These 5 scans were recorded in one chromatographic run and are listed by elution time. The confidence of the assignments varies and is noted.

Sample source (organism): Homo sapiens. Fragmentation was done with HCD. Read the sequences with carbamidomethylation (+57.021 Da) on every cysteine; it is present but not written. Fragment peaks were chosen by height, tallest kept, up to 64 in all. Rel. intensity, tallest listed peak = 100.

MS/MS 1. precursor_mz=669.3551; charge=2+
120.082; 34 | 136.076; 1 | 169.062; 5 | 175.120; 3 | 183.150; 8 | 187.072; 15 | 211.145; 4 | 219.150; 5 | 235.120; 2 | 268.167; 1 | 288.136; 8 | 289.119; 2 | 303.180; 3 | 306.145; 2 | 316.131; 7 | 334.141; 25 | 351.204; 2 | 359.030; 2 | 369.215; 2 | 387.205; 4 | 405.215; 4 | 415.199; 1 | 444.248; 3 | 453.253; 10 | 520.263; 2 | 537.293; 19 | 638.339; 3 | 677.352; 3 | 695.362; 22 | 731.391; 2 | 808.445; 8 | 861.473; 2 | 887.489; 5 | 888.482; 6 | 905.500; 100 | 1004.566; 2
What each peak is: 175.12 y1 +R, 303.18 y2 +Q, 537.29 y4 +PH, 638.34 y5 +T, 695.36 y6 +G, 808.45 y7 +L, 905.50 y8 +P, 453.25 y8^2, 1004.57 y9 +V, 187.07 b2 +EG, 334.14 b3 +F, 520.26 y4-17, 677.35 y6-18, 887.49 y8-18, 444.25 y8-18^2, 169.06 b2-18, 316.13 b3-18, 415.20 b4-18, 306.15 a3, 183.15 internal PL-28, 211.15 internal PL, 235.12 internal PH, 268.17 internal PLG, 369.22 internal PLGT, 120.08 imm. F
Leading candidate: EGFVPLGTPHQR
Confidence: 99%
Protein: Stabilizer of axonemal microtubules 5 (SAXO5, Q8NA69) | Species: Homo sapiens

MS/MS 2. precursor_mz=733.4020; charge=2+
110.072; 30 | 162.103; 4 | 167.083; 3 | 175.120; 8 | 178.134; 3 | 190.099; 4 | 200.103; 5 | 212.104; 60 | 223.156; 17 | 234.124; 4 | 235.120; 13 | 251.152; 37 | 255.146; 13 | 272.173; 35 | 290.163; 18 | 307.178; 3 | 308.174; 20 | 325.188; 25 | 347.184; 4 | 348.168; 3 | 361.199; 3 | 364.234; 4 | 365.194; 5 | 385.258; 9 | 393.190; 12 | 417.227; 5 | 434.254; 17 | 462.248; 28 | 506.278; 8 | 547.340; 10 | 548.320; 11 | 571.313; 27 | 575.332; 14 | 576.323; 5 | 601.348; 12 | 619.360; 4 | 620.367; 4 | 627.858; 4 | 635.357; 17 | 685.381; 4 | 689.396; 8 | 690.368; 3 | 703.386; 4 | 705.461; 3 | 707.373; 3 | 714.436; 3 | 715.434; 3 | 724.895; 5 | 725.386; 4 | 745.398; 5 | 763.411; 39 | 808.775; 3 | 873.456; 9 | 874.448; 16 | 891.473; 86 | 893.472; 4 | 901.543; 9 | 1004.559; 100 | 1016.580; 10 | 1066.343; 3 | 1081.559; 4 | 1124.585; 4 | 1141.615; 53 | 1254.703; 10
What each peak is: 175.12 y1 +R, 272.17 y2 +P, 385.26 y3 +L, 548.32 y4 +Y, 635.36 y5 +S, 763.41 y6 +Q, 891.47 y7 +Q, 1004.56 y8 +L, 1141.62 y9 +H, 571.31 y9^2, 1254.70 y10 +L, 627.86 y10^2, 212.10 b2 +PN, 325.19 b3 +L, 462.25 b4 +H, 575.33 b5 +L, 703.39 b6 +Q, 255.15 y2-17, 745.40 y6-18, 873.46 y7-18, 874.45 y7-17, 1124.59 y9-17, 307.18 b3-18, 685.38 b6-18, 434.25 a4, 547.34 a5, 724.90 p-17^2, 223.16 internal LH-28, 251.15 internal LH, 364.23 internal LHL, 365.19 internal NLH, 110.07 imm. H
Leading candidate: PNLHLQQSYLPR
Confidence: 99%
Protein: Stabilizer of axonemal microtubules 5 (SAXO5, Q8NA69) | Species: Homo sapiens

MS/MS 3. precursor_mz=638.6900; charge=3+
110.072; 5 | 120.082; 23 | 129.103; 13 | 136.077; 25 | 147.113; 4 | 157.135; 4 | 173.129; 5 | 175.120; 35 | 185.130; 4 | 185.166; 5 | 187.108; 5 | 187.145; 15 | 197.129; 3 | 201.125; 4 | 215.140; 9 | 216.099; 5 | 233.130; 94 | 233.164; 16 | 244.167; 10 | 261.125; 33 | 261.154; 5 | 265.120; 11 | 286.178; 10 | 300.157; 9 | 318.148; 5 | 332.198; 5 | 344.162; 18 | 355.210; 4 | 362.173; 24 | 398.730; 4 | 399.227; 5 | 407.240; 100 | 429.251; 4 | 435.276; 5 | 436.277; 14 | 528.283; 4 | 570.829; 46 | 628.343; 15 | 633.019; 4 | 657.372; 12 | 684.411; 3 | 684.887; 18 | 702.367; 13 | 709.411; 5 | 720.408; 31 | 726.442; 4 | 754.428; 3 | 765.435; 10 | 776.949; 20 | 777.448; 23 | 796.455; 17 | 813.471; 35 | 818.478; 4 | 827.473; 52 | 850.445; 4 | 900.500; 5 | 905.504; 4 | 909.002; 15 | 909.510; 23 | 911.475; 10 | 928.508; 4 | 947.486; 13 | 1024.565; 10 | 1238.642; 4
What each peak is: 175.12 y1 +R, 726.44 y6, 813.47 y7 +S, 407.24 y7^2, 928.51 y8 +D, 570.83 y10^2 +VL, 628.34 y11^2 +D, 684.89 y12^2 +I, 720.41 y13^2 +A, 776.95 y14^2 +L, 827.47 y15^2 +T, 909.00 y16^2 +Y, 261.13 b2 +PY, 362.17 b3 +T, 709.41 y6-17, 355.21 y6-17^2, 796.46 y7-17, 398.73 y7-17^2, 911.48 y8-17, 1024.57 y9-17, 1238.64 y11-17, 900.50 y16-17^2, 344.16 b3-18, 528.28 b5-18, 233.13 a2, 633.02 p-17^3, 157.14 internal LA-28, 185.13 internal LA, 187.15 internal TL-28, 197.13 internal TL-18, 215.14 internal TL, 265.12 internal YT, 286.18 internal TLA, 300.16 internal AID, 399.23 internal AIDV, 136.08 imm. Y, 777.45 y14^2 isotope, 909.51 y16^2 isotope
Leading candidate: PYTLAIDVLDSPQAVRR
Confidence: 99%
Protein: Tyrosine 3-monooxygenase (TH, P07101) | Species: Homo sapiens

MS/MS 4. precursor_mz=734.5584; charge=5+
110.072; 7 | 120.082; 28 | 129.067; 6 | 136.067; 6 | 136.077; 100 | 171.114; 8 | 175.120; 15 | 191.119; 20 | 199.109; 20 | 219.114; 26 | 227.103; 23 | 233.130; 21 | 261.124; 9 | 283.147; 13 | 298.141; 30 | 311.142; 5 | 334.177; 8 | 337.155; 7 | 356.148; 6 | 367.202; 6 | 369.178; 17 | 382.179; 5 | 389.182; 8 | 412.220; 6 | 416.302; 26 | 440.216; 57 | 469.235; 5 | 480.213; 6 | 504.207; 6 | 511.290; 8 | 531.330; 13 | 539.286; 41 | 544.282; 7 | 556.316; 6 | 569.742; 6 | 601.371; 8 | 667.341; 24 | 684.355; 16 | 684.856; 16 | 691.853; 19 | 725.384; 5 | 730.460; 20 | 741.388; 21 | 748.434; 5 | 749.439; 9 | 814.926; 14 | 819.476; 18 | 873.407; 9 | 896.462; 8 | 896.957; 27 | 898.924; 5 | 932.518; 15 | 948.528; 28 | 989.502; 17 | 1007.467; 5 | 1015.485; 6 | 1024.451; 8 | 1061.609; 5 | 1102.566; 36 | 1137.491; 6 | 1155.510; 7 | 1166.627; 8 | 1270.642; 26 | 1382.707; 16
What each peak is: 175.12 y1 +R, 416.30 y3 +KL, 531.33 y4 +D, 730.46 y6 +AK, 932.52 y8 +SD, 1166.63 y10 +SF, 1382.71 y12 +SE, 691.85 y12^2, 741.39 y13^2 +V, 814.93 y14^2 +F, 896.46 y15^2 +Y, 989.50 y17^2 +SV, 227.10 b2 +PE, 298.14 b3 +A, 369.18 b4 +A, 440.22 b5 +A, 539.29 b6 +V, 667.34 b7 +Q, 199.11 a2, 412.22 a5, 511.29 a6, 171.11 internal AV, 233.13 internal PY-28, 261.12 internal PY, 283.15 internal YF-28, 311.14 internal YF, 334.18 internal FVS, 389.18 internal QPY, 480.21 internal TYQS, 120.08 imm. F, 136.08 imm. Y, 896.96 y15^2 isotope
Leading candidate: PEAAAVQPYQDQTYQSVYFVSESFSDAKDKLR at M+1
Confidence: 45%
Competing matches: PEAAAVQPYQDQTYQ[+0.9840]SVYFVSESFSDAKDKLR, probability 15%; PEAAAVQPYQDQ[+0.9840]TYQSVYFVSESFSDAKDKLR, probability 15%; PEAAAVQPYQ[+0.9840]DQTYQSVYFVSESFSDAKDKLR, probability 15%
Protein: Tyrosine 3-monooxygenase (TH, P07101) | Species: Homo sapiens

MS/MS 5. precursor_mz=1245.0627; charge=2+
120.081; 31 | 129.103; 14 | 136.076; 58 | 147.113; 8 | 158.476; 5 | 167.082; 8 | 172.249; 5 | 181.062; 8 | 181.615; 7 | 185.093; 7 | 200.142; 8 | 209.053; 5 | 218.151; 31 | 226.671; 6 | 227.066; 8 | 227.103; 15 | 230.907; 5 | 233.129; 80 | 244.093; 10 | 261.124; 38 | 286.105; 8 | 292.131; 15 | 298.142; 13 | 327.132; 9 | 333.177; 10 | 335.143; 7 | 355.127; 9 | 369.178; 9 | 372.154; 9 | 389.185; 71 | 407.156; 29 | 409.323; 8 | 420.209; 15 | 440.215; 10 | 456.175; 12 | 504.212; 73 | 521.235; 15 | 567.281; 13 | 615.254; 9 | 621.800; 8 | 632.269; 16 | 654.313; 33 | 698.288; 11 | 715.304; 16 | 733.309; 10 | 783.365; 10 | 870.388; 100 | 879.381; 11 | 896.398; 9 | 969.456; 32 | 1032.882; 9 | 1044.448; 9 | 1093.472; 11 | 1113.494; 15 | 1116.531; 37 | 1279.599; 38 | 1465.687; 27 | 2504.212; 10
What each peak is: 147.11 y1 +K, 218.15 y2 +A, 333.18 y3 +D, 420.21 y4 +S, 567.28 y5 +F, 654.31 y6 +S, 783.37 y7 +E, 870.39 y8 +S, 969.46 y9 +V, 1116.53 y10 +F, 1279.60 y11 +Y, 1465.69 y13 +SV, 261.12 b2 +PY, 389.19 b3 +Q, 504.21 b4 +D, 632.27 b5 +Q, 733.31 b6 +T, 129.10 y1-18, 200.14 y2-18, 372.15 b3-17, 715.30 b6-18, 1093.47 b9-18, 233.13 a2, 244.09 internal QD, 292.13 internal YQ, 407.16 internal YQD, 521.24 internal QTYQ, 120.08 imm. F, 136.08 imm. Y
Leading candidate: PYQDQTYQSVYFVSESFSDAK
Confidence: 99%
Protein: Tyrosine 3-monooxygenase (TH, P07101) | Species: Homo sapiens